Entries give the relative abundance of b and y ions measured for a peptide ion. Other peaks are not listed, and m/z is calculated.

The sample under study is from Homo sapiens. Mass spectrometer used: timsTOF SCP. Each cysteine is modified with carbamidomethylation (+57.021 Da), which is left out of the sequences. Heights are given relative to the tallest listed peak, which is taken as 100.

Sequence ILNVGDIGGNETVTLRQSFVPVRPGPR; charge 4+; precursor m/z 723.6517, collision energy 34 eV
341.211|99(y(6)++) 341.218|52(b(3)) 389.738|100(y(7)++) 440.287|65(b(4)) 612.335|46(b(6))

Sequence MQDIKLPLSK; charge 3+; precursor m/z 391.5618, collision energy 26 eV
234.145|63(y(2)) 260.106|26(b(2)) 347.229|23(y(3)) 375.133|45(b(3)) 399.776|30(y(7)++) 444.282|100(y(4))
488.217|27(b(4)) 557.366|18(y(5)) 685.461|39(y(6)) 729.396|41(b(6))

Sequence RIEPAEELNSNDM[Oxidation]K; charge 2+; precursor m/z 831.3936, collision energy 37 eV
294.148|100(y(2)) 399.235|19(b(3)) 567.325|24(b(5)) 610.250|26(y(5)) 696.367|28(b(6)) 724.293|21(y(6))
825.410|33(b(7)) 837.377|29(y(7)) 938.494|24(b(8)) 1052.537|24(b(9)) 1095.462|40(y(9))

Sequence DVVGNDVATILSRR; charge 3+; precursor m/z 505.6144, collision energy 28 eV
458.290|57(y(8)++) 572.825|74(y(10)++) 601.336|100(y(11)++) 650.870|88(y(12)++) 745.468|31(y(6))

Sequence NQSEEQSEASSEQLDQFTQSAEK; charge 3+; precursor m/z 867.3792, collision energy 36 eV
347.193|82(y(3)) 434.225|66(y(4)) 459.183|31(b(4)) 588.226|72(b(5)) 663.331|52(y(6)) 716.285|28(b(6))
810.399|66(y(7)) 834.889|63(y(15)++) 932.359|44(b(8)) 938.458|100(y(8)) 1053.485|45(y(9))

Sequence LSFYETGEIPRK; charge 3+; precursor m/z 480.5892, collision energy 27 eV
201.123|26(b(2)) 303.214|41(y(2)) 350.211|45(y(6)++) 400.267|46(y(3)) 400.735|46(y(7)++) 465.256|44(y(8)++)
511.255|47(b(4)) 513.351|59(y(4)) 546.788|100(y(9)++) 620.322|30(y(10)++) 642.393|31(y(5)) 663.838|42(y(11)++)
699.415|34(y(6)) 800.462|57(y(7)) 929.505|38(y(8)) 1092.568|25(y(9))

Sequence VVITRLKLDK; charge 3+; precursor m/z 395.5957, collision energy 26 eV
262.140|89(y(2)) 375.224|56(y(3)) 437.279|98(y(7)++) 493.821|100(y(8)++) 543.356|95(y(9)++) 616.403|74(y(5))
682.461|49(b(6)) 772.504|56(y(6)) 873.552|52(y(7)) 986.636|52(y(8))

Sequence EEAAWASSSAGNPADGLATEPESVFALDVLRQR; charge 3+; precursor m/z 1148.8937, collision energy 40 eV
330.130|86(b(3)) 401.167|62(b(4)) 459.279|49(y(3)) 485.793|100(y(8)++) 572.363|72(y(4)) 587.246|78(b(5))
658.283|99(b(6)) 745.315|69(b(7)) 765.425|79(y(13)++) 919.379|78(b(9)) 990.416|75(b(10)) 1047.438|40(b(11))
1117.648|83(y(9)) 1161.481|71(b(12)) 1307.167|90(y(25)++)